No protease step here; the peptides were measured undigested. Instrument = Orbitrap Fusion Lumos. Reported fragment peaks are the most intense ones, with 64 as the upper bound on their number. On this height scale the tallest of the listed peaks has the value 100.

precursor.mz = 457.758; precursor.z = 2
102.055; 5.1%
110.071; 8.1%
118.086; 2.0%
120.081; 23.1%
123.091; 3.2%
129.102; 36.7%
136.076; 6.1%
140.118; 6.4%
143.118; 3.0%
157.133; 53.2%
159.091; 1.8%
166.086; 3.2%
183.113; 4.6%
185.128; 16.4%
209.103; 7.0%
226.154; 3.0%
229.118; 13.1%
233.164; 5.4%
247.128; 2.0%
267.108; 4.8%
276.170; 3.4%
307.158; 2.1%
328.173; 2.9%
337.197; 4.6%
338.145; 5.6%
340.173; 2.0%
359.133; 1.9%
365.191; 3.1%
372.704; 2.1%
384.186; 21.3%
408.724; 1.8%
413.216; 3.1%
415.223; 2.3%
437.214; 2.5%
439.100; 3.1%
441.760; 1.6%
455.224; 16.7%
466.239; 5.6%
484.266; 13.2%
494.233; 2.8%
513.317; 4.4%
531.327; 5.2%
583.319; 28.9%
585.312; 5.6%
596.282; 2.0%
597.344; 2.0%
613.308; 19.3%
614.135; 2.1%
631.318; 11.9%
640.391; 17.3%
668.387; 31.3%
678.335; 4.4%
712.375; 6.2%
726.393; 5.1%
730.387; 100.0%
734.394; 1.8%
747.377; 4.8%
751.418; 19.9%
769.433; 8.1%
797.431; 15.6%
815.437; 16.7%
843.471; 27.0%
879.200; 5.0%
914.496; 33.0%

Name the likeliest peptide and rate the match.
ALFKAHEV 0.99

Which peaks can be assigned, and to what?
102.055 = imm. E, 110.071 = imm. H, 118.086 = y1, 120.081 = imm. F, 157.133 = a2, 185.128 = b2, 209.103 = int AH, 229.118 = y2-H2O, 247.128 = y2, 267.108 = int HE, 276.170 = int FK, 337.197 = int KAH, 338.145 = int AHE, 384.186 = y3, 437.214 = y4-H2O, 455.224 = y4, 466.239 = int KAHE, 484.266 = int FKAH, 513.317 = b5-H2O, 531.327 = b5, 583.319 = y5, 640.391 = a6, 668.387 = b6, 712.375 = y6-H2O, 730.387 = y6, 769.433 = a7, 797.431 = b7, 843.471 = y7

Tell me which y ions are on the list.
y1, y2, y3, y4, y5, y6 and y7.

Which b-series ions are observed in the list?
b2, b5, b6 and b7.